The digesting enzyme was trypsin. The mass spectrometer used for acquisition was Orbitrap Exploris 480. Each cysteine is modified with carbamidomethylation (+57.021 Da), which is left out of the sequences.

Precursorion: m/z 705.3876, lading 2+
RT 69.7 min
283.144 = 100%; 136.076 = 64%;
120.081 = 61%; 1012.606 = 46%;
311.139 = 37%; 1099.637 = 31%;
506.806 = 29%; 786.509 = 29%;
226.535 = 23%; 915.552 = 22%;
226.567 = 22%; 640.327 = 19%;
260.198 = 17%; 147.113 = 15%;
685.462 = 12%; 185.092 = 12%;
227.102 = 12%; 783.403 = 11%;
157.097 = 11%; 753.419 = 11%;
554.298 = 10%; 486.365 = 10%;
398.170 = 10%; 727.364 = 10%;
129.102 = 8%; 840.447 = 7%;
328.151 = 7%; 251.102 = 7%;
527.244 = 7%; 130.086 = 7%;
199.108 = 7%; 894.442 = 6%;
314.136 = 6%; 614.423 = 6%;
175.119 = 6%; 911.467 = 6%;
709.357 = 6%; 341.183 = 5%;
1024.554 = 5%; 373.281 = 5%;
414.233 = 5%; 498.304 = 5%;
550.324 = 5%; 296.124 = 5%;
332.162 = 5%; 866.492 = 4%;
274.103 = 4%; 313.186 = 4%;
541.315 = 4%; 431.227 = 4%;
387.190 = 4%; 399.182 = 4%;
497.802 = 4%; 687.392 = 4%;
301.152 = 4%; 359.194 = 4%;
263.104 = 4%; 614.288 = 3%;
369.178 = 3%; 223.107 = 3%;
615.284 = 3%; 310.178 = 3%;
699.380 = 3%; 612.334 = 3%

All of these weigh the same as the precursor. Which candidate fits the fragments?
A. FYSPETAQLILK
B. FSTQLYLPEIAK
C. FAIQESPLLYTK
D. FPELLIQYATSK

Option A. Matched ions (b and y): 14 for A, 1 for B, 1 for C and 1 for D.

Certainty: 0.99
Peak annotations:
| m/z | ion |
|---|---|
| 120.081 | imm(F) |
| 129.102 | y1-18 |
| 130.086 | y1-17 |
| 136.076 | imm(Y) |
| 147.113 | y1 |
| 157.097 | internal-SP-28 |
| 185.092 | internal-SP |
| 199.108 | internal-PE-28 |
| 223.107 | internal-YS-28 |
| 227.102 | internal-PE |
| 251.102 | internal-YS |
| 260.198 | y2 |
| 283.144 | a2 |
| 296.124 | internal-SPE-18 |
| 301.152 | internal-TAQ |
| 311.139 | b2 |
| 313.186 | internal-AQL |
| 314.136 | internal-SPE |
| 328.151 | internal-PET |
| 373.281 | y3 |
| 398.170 | b3 |
| 414.233 | internal-TAQL |
| 486.365 | y4 |
| 497.802 | y9-18^2 |
| 498.304 | y9-18^2 iso1 |
| 506.806 | y9^2 |
| 527.244 | internal-PETAQ |
| 541.315 | y10-18^2 |
| 550.324 | y10^2 |
| 614.423 | y5 |
| 640.327 | internal-PETAQL |
| 685.462 | y6 |
| 786.509 | y7 |
| 915.552 | y8 |
| 1012.606 | y9 |
| 1099.637 | y10 |
Looks chimeric with: ESGLLQAASPFYK, 2+, precursor 705.87. Ions: b3 274.103, y2 310.178, b4 387.190, y4 554.298, y7 783.403, y8 911.467, y9 1024.554